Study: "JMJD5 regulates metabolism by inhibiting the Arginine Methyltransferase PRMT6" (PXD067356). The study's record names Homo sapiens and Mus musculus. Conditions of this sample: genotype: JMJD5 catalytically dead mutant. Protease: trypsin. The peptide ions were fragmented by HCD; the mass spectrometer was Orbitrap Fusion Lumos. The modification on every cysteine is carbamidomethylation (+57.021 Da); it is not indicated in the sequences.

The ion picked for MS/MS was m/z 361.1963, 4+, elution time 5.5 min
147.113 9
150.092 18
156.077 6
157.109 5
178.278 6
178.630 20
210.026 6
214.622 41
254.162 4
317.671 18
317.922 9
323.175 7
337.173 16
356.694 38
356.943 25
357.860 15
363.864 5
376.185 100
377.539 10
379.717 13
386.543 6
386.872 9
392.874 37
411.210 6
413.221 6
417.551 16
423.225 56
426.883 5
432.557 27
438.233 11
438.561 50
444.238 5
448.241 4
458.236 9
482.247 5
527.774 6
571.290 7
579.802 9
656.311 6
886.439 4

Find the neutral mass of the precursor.
M = (m/z − 1.00728) × 4 = 1440.756 Da.

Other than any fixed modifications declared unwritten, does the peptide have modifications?
No modification to report.

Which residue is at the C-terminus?
Lysine, written K.

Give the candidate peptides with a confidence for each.
RRDTSGLERSHK (99%)

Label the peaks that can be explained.
mz,ion
147.113,y1
157.109,b2++
214.622,b3++
337.173,b6++
458.236,b8++
357.860,b9+++
579.802,b10++
386.872,b10+++
432.557,b11+++
448.241,y8-H2O++
411.210,b3-NH3
656.311,b6-NH3
527.774,b9-NH3++
571.290,b10-NH3++
356.694,p-H2O++++
356.943,p-NH3++++

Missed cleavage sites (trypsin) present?
Missed after R1, R2 and R9; count 3.

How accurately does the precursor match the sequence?
Error in ppm: +1.1 (calculated m/z 361.1959).

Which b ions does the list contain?
b2, b3, b6, b8, b9, b10 and b11.

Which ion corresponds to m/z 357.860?
The peak at m/z 357.860 is the ion b9+++, which here means the first 9 residues (RRDTSGLER), charge 3+.